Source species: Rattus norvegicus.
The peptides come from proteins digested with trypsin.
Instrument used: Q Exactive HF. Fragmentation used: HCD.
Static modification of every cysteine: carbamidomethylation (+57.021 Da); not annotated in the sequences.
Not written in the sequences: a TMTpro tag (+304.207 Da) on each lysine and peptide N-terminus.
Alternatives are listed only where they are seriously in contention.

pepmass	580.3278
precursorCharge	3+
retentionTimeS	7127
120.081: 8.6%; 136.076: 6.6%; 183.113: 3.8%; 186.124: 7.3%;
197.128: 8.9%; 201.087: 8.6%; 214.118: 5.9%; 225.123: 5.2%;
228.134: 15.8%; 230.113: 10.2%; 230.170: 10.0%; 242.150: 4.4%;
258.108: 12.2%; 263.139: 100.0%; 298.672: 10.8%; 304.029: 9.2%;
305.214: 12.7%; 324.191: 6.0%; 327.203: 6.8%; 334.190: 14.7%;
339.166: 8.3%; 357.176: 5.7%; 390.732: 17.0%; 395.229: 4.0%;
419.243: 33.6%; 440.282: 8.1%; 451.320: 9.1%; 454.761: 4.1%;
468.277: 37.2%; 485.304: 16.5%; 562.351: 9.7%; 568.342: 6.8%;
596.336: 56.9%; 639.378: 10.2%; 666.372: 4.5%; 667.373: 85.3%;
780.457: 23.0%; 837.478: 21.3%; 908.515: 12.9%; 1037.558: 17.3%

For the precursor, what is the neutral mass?
1737.962 Da, the result of (m/z minus 1.00728) times 3.

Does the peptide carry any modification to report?
Modifications to report: none.

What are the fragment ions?
263.139 y2 +PF
468.277 b1 +Y
596.336 b2 +Q
667.373 b3 +A
780.457 b4 +L
837.478 b5 +G
908.515 b6 +A
1037.558 b7 +E
440.282 a1
568.342 a2
639.378 a3
186.124 int. NV-CO
201.087 int. AE
214.118 int. NV
228.134 int. LN
242.150 int. ALG
258.108 int. GAE
327.203 int. LNV
339.166 int. ELN-H2O
357.176 int. ELN
120.081 Imm-F
136.076 Imm-Y
305.214 whole tag

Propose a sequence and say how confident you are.
1. YQALGAELNVLPF, probability 99%

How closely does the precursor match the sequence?
The error is -0.6 ppm relative to the theoretical m/z of 580.3281.

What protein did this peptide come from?
Cytosolic 10-formyltetrahydrofolate dehydrogenase (Aldh1l1, P28037), residues 73 to 85 (not unique: other genes encoding it, 1).

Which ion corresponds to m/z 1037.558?
m/z 1037.558 is labelled b7, which refers to the first 7 residues (YQALGAE), charge 1+.

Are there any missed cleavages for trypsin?
None present.